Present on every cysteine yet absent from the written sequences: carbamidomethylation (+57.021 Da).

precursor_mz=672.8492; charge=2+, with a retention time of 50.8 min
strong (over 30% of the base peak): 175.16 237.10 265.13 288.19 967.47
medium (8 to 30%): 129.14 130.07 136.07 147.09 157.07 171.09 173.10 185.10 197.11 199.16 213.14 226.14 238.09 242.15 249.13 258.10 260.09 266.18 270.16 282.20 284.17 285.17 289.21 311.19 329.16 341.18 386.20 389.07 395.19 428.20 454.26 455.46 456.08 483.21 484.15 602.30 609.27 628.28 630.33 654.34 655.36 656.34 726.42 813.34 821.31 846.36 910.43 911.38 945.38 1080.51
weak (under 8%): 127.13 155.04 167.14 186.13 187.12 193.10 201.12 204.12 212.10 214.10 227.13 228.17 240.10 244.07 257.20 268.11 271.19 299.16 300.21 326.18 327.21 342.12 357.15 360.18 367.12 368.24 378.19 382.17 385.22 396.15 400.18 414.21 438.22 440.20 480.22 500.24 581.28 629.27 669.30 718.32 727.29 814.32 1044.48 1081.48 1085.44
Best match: TYLGPSGSQIGHK
ID confidence: almost certain
Alternatives: none found
PTMs: none; Precursor error: +0.4 ppm; Cleavages seen: 10 of 12; Protein: Ornithine carbamoyltransferase (argI, Q8XCB8); Protein's organism: Escherichia coli; Precursor neutral mass: 1343.684 Da; Specificity: one end was not made by the enzyme; Order not shown by the fragments: T1-Y2, S8-Q9
Annotated peaks: y1-H2O = 129.14, imm. Y = 136.07, y1 = 147.09, a2 = 237.10, b2 = 265.13, y2 = 284.17, y3 = 341.18, b3-H2O = 360.18, b3 = 378.19, y4 = 454.26, y6 = 669.30, y7 = 726.42, y7+i = 727.29, y8 = 813.34, y8+i = 814.32, y9 = 910.43, y9+i = 911.38, y10 = 967.47, b11-NH3 = 1044.48, y11 = 1080.51, y11+i = 1081.48

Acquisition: Organism: Escherichia coli. Sample conditions: material: cells. The digesting enzyme was trypsin. Instrument for these spectra: Orbitrap Fusion Lumos. Expect fragment mass errors of up to 0.5 m/z.